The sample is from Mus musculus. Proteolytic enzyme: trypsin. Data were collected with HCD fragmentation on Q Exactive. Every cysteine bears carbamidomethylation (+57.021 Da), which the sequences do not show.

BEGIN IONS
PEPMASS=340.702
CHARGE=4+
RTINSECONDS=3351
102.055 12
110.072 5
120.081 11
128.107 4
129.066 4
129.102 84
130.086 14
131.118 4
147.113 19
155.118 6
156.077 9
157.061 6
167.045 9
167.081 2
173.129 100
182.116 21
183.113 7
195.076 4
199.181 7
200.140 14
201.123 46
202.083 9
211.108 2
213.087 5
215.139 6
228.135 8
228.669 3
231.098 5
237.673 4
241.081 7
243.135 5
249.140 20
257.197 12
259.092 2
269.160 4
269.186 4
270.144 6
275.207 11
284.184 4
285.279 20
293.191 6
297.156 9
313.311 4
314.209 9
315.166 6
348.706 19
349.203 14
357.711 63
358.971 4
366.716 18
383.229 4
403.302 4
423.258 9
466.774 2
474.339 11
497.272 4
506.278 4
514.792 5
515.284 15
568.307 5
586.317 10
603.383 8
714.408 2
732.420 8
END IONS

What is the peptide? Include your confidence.
SLLNSLEEAKKK [confident, 99%]

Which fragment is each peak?
immonium E at 102.055, y1-H2O+ at 129.102, y1-NH3+ at 130.086, y1+ at 147.113, a2+ at 173.129, b2-H2O+ at 183.113, internal-AK at 200.140, b2+ at 201.123, internal-NS at 202.083, internal-LE-CO at 215.139, internal-LN at 228.135, internal-EE-CO at 231.098, y4++ at 237.673, internal-EE-H2O at 241.081, internal-LE at 243.135, y2-H2O+ at 257.197, internal-EE at 259.092, y2+ at 275.207, y5-H2O++ at 293.191, internal-LNS-H2O at 297.156, b3+ at 314.209, internal-LNS at 315.166, y6-H2O++ at 357.711, y6++ at 366.716, y3+ at 403.302, y7++ at 423.258, y8++ at 466.774, y4+ at 474.339, b5-H2O+ at 497.272, y9-H2O++ at 514.792, b5+ at 515.284, y5+ at 603.383, y6-H2O+ at 714.408, y6+ at 732.420

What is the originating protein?
Clusterin (Clu, Q06890), residues 68 to 79.

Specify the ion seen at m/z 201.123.
The ion observed at m/z 201.123 is b2+. It represents the first 2 residues (SL), charge 1+.